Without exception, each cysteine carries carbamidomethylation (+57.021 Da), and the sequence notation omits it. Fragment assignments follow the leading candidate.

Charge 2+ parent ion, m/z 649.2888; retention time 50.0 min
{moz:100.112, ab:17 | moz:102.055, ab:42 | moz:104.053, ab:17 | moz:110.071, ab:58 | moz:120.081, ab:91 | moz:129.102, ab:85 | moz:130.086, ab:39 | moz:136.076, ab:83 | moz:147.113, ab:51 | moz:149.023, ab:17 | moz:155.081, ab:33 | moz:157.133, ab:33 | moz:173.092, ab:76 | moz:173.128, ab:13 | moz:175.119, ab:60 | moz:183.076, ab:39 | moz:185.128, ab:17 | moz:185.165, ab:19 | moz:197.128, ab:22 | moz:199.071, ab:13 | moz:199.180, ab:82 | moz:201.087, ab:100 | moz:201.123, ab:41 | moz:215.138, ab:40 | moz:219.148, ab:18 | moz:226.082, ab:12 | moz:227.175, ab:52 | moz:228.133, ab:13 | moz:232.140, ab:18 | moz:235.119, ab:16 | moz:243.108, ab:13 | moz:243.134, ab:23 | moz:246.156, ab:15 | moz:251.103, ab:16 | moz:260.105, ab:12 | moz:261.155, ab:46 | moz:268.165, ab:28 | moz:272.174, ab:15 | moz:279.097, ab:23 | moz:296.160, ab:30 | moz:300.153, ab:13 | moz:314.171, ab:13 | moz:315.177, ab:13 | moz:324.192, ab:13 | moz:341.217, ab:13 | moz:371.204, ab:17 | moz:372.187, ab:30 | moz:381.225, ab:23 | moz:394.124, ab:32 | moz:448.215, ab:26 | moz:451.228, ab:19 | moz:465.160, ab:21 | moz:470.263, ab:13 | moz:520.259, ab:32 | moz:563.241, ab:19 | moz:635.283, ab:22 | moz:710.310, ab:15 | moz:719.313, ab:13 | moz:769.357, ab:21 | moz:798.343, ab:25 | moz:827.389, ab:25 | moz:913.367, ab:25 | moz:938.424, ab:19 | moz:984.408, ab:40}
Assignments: y1 147.113 | y2 261.155 | y4 520.259 | y5 635.283 | y6 798.343 | y7 913.367 | y8 984.408 | b2 201.087 | b3 314.171 | y1-18 129.102 | y1-17 130.086 | y3-18 371.204 | y3-17 372.187 | b2-18 183.076 | b3-18 296.160 | a1 102.055 | a2 173.092 | IAD internal 300.153 | DYD internal 394.124 | ADYD internal 465.160 | imm M 104.053 | imm Y 136.076
First choice: EAIADYDMQNK (prob. 0.99)
Chemical formula: C54H84N14O21S
Theoretical neutral mass: 1296.5656 Da
Error: -2.0 ppm
Backbone bonds with an ion: 8 of 10
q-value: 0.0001
Protein match: Putative dynactin subunit (A0A3Q0KGS9)
Position in protein: 293-303
Order not fixed by the main ion series: E1-A2, M8-Q9

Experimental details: The sample was prepared from Schistosoma mansoni. Sample details: material: male head; time: adult, 45 days after mouse infection; sex: male. enzyme=trypsin.